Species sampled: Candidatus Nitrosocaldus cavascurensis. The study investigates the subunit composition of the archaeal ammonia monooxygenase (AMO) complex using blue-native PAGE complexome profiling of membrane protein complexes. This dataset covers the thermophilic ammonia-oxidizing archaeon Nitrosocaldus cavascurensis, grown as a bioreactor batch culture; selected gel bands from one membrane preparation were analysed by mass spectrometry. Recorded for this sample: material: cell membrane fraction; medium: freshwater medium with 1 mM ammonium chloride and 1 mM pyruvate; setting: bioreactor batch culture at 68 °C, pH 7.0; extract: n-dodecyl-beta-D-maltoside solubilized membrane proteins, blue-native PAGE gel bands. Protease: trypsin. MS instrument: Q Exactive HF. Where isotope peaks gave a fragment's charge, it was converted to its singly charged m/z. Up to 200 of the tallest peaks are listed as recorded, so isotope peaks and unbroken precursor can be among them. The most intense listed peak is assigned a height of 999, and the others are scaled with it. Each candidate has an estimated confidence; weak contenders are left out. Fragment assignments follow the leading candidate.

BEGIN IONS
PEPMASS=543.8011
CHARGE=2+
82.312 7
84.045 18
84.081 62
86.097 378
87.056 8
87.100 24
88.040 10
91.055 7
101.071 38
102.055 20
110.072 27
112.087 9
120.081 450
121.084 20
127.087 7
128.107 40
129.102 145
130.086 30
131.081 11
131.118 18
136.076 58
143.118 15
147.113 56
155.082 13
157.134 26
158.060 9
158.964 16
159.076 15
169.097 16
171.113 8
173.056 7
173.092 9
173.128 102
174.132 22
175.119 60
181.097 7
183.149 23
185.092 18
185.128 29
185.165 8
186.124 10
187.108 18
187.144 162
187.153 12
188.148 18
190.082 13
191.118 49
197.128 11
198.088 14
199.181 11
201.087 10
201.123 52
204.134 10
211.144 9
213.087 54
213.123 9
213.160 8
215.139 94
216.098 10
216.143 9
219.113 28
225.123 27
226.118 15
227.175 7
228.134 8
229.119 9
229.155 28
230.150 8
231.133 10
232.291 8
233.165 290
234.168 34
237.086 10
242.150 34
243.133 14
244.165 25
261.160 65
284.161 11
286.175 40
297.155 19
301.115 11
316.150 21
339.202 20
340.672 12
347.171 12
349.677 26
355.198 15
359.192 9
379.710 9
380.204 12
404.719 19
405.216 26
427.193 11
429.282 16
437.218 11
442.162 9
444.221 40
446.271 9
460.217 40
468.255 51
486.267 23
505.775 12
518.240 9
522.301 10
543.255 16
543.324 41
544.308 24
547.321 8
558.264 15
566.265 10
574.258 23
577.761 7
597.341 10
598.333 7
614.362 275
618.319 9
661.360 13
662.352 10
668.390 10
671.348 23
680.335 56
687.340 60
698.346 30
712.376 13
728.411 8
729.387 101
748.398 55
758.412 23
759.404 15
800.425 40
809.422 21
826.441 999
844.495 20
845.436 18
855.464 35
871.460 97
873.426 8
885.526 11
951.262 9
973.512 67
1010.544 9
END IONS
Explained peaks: 84.08 Imm-K-NH3, 86.10 Imm-L/I, 87.10 Imm-L/I isotope, 88.04 Imm-D, 112.09 Imm-R-NH3, 120.08 Imm-F, 121.08 Imm-F isotope, 129.10 y1-H2O, 130.09 y1-NH3, 147.11 y1, 185.09 internal-PD-CO, 213.09 internal-PD, 233.17 a2, 234.17 a2 isotope, 261.16 b2, 359.19 y3, 404.72 b7-NH3^2, 468.26 internal-PDVR, 597.34 y5-NH3, 614.36 y5, 680.34 internal-PDVRPD, 728.41 b6, 729.39 y6, 809.42 y7-NH3, 826.44 y7, 973.51 y8
Potential peptides: {"LFPDVRPDK": "near certain"}
Molecular formula: C50H79N13O14; Precursor mass error: +0.6 ppm; Explained intensity: 57%; Bonds covered: 6 of 8; Protein match: EfeO-type cupredoxin-like domain-containing protein (NCAV_0306, A0A2K5APE4); Taxon: Candidatus Nitrosocaldus